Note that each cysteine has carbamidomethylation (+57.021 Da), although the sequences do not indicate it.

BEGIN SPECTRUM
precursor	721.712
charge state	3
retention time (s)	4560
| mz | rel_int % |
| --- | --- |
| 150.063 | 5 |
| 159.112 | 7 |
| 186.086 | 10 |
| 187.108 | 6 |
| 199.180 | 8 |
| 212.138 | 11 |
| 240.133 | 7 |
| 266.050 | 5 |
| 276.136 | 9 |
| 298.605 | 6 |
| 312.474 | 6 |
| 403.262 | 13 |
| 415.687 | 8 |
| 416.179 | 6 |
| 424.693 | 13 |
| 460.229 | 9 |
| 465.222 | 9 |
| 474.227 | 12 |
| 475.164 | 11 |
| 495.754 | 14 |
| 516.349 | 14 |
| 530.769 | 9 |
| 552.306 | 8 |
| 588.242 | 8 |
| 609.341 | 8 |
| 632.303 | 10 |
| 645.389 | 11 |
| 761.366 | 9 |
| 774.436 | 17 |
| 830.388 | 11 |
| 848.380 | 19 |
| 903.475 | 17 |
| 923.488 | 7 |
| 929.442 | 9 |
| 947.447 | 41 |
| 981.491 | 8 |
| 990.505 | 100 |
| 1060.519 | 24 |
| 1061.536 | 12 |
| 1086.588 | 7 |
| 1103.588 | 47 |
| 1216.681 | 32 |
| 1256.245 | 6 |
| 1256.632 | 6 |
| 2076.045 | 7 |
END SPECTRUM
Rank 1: M(ox)KQDIESVLISEEEIQKK (confident, 99%)
Modifications: oxidation on M1; Explained intensity: 76%; Source protein: Hypoxanthine phosphoribosyltransferase (BATR1942_18950, A0ABN3ZKK4); Location: 1-18; Organism: Bacillus atrophaeus; Observed mass: 2162.114 Da; Order taken from the database: M1-K2, Q3-I5, E6-S7, Q16-K18
Peak labels:
ion	m/z
int(SV-CO)	159.112
int(SV)	187.108
b2-CH4SO+	212.138
b2+	276.136
y3+	403.262
b7-H2O++	415.687
b7-NH3++	416.179
b7++	424.693
b8-H2O++	465.222
b8++	474.227
int(SEEE)	475.164
y8++	495.754
y4+	516.349
b9++	530.769
y9++	552.306
b5+	632.303
y5+	645.389
y6+	774.436
b7+	848.380
y7+	903.475
b8-H2O+	929.442
b8+	947.447
y8+	990.505
b9+	1060.519
y9+	1103.588
y10+	1216.681

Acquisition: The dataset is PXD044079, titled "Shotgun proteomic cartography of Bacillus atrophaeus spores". The sample originates from Bacillus atrophaeus ATCC 9372. Conditions of this sample: strain: ATCC 9372; material: spores; extract: SDS-PAGE single band, trypsin digest. The proteins were cleaved with trypsin. Mass spectrometer: Q Exactive HF.